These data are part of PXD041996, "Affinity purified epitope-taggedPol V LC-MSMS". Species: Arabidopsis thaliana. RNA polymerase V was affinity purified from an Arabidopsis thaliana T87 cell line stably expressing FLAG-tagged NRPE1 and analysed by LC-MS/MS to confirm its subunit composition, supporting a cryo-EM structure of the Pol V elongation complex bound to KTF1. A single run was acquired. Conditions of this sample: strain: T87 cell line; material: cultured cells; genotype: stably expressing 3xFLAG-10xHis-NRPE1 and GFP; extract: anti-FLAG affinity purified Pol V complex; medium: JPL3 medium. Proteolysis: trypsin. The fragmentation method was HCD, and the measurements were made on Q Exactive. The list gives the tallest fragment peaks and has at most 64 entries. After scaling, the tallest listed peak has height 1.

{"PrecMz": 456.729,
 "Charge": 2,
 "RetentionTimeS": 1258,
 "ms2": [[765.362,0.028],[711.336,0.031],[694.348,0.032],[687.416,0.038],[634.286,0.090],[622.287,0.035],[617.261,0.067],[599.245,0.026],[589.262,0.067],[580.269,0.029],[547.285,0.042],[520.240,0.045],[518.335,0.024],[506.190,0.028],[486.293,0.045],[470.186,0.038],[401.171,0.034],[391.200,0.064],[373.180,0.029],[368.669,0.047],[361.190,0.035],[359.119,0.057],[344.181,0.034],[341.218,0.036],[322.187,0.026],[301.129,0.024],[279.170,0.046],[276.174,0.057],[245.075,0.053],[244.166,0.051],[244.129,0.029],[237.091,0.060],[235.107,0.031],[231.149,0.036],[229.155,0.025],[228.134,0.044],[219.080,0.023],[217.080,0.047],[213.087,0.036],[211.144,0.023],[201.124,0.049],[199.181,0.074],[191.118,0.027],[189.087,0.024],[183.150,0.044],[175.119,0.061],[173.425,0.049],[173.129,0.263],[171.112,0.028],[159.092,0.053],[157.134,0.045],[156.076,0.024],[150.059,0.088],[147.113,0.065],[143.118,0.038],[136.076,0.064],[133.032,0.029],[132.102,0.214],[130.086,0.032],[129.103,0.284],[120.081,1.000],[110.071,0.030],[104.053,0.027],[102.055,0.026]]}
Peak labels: 132.102 is y1+ +I; 279.170 is y2+ +F; 276.174 is b2+ +FK; 391.200 is b3+ +D; 520.240 is b4+ +E; 634.286 is b5+ +N; 617.261 is b5-NH3+; 359.119 is int DEN; 506.190 is int DENF; 102.055 is imm(E); 120.081 is imm(F)
Putative peptide: FKDENFI [95%]
Elemental formula: C43H61N9O13 | Calculated mass: 911.4389 Da | Explained intensity: 40% | Precursor neutral mass: 911.443 Da